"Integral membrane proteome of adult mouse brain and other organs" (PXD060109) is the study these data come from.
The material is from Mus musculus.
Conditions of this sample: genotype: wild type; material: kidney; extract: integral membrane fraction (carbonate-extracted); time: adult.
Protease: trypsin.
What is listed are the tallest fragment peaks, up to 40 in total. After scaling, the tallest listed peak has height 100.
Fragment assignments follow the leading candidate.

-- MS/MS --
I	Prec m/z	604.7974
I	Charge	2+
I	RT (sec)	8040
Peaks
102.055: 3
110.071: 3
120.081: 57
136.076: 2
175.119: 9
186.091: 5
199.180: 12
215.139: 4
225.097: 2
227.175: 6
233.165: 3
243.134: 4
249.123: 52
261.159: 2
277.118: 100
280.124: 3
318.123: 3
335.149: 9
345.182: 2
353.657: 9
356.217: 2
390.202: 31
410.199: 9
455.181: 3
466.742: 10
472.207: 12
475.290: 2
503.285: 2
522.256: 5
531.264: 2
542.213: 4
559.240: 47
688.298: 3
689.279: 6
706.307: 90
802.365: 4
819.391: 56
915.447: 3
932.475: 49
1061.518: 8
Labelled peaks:
175.119  y1
335.149  y2
472.207  y3
559.240  y4
280.124  y4++
706.307  y5
353.657  y5++
819.391  y6
410.199  y6++
932.475  y7
466.742  y7++
1061.518  y8
531.264  y8++
277.118  b2
390.202  b3
503.285  b4
318.123  y2-NH3
455.181  y3-NH3
542.213  y4-NH3
688.298  y5-H2O
689.279  y5-NH3
802.365  y6-NH3
915.447  y7-NH3
522.256  y8-H2O++
249.123  a2
475.290  a4
199.180  int. LL-CO
215.139  int. EL-CO
225.097  int. SH
227.175  int. LL
233.165  int. LF-CO
243.134  int. EL
261.159  int. LF
356.217  int. ELL
102.055  immonium E
110.071  immonium H
120.081  immonium F
Rank 1: FELLFSHC[+57.0215]R
How sure: confident
Elemental formula: C55H81N15O14S | Calculated mass: 1207.5808 Da | Precursor error: -0.5 ppm | Bond coverage: 8 of 8 | Species: Mus musculus | Precursor neutral mass: 1207.580 Da